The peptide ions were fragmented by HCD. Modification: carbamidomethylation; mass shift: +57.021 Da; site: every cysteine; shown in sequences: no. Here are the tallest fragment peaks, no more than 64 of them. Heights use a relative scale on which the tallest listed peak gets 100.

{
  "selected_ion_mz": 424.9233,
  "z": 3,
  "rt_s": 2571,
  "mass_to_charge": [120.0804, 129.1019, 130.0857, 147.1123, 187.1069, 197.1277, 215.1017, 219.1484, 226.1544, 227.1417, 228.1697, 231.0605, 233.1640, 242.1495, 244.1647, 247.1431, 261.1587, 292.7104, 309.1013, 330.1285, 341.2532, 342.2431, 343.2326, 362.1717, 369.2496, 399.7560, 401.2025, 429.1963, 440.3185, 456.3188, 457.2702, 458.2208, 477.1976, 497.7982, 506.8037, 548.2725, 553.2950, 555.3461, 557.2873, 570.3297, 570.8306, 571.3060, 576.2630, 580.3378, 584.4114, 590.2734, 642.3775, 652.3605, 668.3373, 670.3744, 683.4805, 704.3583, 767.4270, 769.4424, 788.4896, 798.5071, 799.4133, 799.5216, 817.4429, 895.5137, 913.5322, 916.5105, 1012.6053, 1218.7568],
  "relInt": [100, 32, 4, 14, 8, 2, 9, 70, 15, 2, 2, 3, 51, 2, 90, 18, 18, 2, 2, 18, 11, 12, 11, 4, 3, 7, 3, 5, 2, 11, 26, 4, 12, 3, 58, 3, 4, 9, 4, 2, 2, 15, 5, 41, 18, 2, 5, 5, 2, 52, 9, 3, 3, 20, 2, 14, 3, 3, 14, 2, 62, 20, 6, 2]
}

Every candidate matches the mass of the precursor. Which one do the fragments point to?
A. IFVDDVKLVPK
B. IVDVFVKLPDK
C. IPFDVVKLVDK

Option A: IFVDDVKLVPK.

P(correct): 99%
Peak assignments: 120.0804 F immonium, 129.1019 y1-H2O, 130.0857 y1-NH3, 147.1123 y1, 187.1069 internal VD-CO, 197.1277 internal VP, 215.1017 internal VD, 219.1484 internal FV-CO, 226.1544 y2-H2O, 228.1697 internal VK, 231.0605 internal DD, 233.1640 a2, 244.1647 y2, 247.1431 internal FV, 261.1587 b2, 292.7104 y5²⁺, 330.1285 internal VDD, 341.2532 internal VKL, 342.2431 y6²⁺, 343.2326 y3, 362.1717 internal FVD, 399.7560 y7²⁺, 429.1963 internal VDDV, 440.3185 internal VKLV, 456.3188 y4, 457.2702 y8²⁺, 458.2208 internal DDVK, 477.1976 internal FVDD, 497.7982 y9-H2O²⁺, 506.8037 y9²⁺, 580.3378 y10²⁺, 584.4114 y5, 683.4805 y6, 798.5071 y7, 817.4429 b7, 895.5137 y8-H2O, 913.5322 y8, 1012.6053 y9